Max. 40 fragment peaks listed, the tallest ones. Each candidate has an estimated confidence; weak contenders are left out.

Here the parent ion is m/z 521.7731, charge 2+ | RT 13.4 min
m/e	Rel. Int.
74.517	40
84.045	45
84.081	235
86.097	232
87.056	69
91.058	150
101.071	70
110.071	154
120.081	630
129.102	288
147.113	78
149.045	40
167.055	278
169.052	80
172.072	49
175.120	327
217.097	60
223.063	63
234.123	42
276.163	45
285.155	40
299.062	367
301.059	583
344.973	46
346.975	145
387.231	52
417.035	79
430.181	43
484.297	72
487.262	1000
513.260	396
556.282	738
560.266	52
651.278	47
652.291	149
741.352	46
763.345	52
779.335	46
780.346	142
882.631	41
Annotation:
y1 +R: 175.120
y2 +T: 276.163
y4 +PN: 487.262
b2 +NG: 172.072
b3 +L: 285.155
b5 +RD: 556.282
y6-17: 741.352
a1: 87.056
p-17^2+: 513.260
immonium L/I: 86.097
Leading candidate: NGLRDPNTR (confidence 0.90)
Chemical formula: C41H71N17O15
Monoisotopic mass: 1041.5316 Da
Order not fixed by the main ion series: N1-G2, R4-D5, P6-N7

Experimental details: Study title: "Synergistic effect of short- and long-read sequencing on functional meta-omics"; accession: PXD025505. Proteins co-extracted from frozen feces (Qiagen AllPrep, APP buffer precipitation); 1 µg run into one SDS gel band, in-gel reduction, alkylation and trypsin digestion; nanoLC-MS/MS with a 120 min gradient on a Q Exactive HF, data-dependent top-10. Sample conditions: organism: human gut metagenome; material: feces; clinical group: healthy; extract: protein fraction from sequential DNA/RNA/protein extraction, in-gel tryptic digest. Proteolytic enzyme: trypsin. The data come from Q Exactive HF.